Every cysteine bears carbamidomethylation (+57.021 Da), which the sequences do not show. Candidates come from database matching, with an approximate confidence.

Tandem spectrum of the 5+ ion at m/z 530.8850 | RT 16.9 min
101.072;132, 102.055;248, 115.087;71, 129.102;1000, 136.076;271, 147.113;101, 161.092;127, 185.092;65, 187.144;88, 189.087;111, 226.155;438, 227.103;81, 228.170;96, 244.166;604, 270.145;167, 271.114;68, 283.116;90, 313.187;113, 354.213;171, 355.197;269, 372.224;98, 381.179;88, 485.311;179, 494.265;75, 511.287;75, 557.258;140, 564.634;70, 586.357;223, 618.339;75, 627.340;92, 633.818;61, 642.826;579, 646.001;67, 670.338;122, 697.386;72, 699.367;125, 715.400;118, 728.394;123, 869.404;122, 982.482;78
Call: TSVKPSQPKESDIPKSPEETIQPK
Confidence in the match: 90%
Next best: n/a
Elemental formula: C115H192N30O41
Precursor error: +0.9 ppm
Share of listed intensity explained: 84%
Backbone bonds with an ion: 10 of 23
Interpreted peaks:
147.113  y1
244.166  y2
372.224  y3
485.311  y4
586.357  y5
715.400  y6
627.340  y11++
189.087  b2
728.394  b7
642.826  b12++
699.367  b13++
646.001  b18+++
129.102  y1-H2O
226.155  y2-H2O
354.213  y3-H2O
355.197  y3-NH3
697.386  y6-H2O
618.339  y11-H2O++
270.145  b3-H2O
633.818  b12-H2O++
161.092  a2
185.092  PS internal
227.103  PE internal
228.170  VK internal
313.187  KPS internal
557.258  PKESD internal
670.338  PKESDI internal
101.072  imm(Q)
102.055  imm(E)

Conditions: Taxonomy: Homo sapiens. Sample details: material: ejaculated spermatozoa. The digest was prepared with trypsin. Fragmentation was carried out by HCD.